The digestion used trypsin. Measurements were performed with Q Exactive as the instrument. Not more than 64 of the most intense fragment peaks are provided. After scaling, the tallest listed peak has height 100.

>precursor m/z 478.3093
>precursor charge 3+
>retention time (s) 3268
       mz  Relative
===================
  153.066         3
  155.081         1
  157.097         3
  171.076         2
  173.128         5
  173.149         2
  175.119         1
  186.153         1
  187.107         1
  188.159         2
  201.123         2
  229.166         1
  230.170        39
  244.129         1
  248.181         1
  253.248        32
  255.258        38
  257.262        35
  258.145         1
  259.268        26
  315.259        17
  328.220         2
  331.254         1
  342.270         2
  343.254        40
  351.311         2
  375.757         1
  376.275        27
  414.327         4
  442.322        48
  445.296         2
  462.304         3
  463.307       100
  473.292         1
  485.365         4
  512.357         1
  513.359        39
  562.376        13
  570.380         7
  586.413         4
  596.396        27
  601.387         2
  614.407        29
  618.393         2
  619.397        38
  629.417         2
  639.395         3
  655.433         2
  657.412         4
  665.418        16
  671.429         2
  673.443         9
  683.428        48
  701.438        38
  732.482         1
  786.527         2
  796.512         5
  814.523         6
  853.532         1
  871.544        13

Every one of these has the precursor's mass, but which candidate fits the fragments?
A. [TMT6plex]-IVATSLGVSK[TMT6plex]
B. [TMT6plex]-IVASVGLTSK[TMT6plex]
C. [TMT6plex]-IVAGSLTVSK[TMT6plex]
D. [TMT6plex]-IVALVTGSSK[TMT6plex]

A = [TMT6plex]-IVATSLGVSK[TMT6plex].

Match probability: 99%
Identified fragments:
157.097	internal GV
173.128	internal SL-CO
187.107	internal VS
201.123	internal SL
230.170	intact tag
244.129	internal GVS
258.145	internal SLG
315.259	a1
343.254	b1
376.275	y1
414.327	a2
442.322	b2
445.296	y2-H2O
463.307	y2
485.365	a3
513.359	b3
562.376	y3
586.413	a4
596.396	b4-H2O
601.387	y4-H2O
614.407	b4
619.397	y4
673.443	a5
683.428	b5-H2O
701.438	b5
732.482	y5
786.527	a6
796.512	b6-H2O
814.523	b6
853.532	b7-H2O
871.544	b7